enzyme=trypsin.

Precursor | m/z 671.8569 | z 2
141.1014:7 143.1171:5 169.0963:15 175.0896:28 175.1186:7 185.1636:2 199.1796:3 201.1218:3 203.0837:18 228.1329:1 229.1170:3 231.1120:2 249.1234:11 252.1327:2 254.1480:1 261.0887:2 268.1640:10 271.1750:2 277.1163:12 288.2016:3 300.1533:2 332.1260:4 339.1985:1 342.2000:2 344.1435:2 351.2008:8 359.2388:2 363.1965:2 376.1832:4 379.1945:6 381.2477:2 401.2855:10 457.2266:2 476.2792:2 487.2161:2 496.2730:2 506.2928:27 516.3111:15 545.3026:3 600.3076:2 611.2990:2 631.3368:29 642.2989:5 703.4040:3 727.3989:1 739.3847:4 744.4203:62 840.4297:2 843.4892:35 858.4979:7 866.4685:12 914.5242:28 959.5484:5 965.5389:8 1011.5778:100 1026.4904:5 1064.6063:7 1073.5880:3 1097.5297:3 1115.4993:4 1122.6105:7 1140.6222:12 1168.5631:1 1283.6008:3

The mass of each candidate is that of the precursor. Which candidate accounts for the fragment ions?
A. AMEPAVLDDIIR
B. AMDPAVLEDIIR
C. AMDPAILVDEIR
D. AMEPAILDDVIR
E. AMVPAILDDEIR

A: AMEPAVLDDIIR. Number of matched b and y ions: 13 for A, 6 for B, 6 for C, 9 for D and 4 for E.

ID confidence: 99%
Peak assignments: y9 at 1011.5778; y6 at 744.4203; y7 at 843.4892; y5 at 631.3368; a2 at 175.0896; y8 at 914.5242; y9 2+ at 506.2928; b2 at 203.0837; int PA at 169.0963; y4 at 516.3111; y10 at 1140.6222; int PAV at 268.1640; y3 at 401.2855; int PA-CO at 141.1014; y10-H2O at 1122.6105; y1 at 175.1186; b3 at 332.1260; int LD at 229.1170; int LD-CO at 201.1218; y2 at 288.2016; int ME at 261.0887; int LDD at 344.1435; y2-NH3 at 271.1750; int PAVLDD at 611.2990; int DII at 342.2000; int PAVL at 381.2477; int PAVLD at 496.2730; int LDDI at 457.2266; y6-NH3 at 727.3989